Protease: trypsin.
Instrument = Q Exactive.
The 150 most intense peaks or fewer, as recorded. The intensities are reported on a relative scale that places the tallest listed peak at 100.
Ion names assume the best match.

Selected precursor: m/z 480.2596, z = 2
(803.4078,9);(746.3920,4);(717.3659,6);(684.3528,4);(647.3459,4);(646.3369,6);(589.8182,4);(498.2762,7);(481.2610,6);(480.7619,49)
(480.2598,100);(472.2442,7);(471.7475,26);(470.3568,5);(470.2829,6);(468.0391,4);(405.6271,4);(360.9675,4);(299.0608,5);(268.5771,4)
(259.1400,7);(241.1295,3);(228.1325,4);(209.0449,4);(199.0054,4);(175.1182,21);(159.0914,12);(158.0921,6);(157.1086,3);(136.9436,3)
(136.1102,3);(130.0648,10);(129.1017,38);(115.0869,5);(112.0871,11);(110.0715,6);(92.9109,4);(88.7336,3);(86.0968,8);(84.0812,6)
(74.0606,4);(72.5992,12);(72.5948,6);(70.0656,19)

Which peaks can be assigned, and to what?
m/z 175.1182: y1
m/z 746.3920: y6
m/z 803.4078: y7
m/z 498.2762: b5
m/z 684.3528: b6
m/z 157.1086: y1-18
m/z 158.0921: y1-17
m/z 259.1400: y2-17
m/z 241.1295: b5-17^2
m/z 470.2829: a5
m/z 471.7475: precursor-17^2
m/z 480.2598: precursor^2
m/z 74.0606: immonium T
m/z 112.0871: immonium R-17
m/z 159.0914: immonium W
m/z 480.7619: precursor^2 13C
m/z 481.2610: precursor^2 13C2

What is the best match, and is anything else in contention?
RGGQVWTR (0.99)

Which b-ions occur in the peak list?
b5 and b6.

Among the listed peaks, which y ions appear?
y1, y6 and y7.

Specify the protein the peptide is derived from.
Large ribosomal subunit protein uL16 (rplP, A0A0K2G9J2), residues 60 to 67.

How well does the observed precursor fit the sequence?
Computed m/z 480.2621, giving -5.3 ppm error.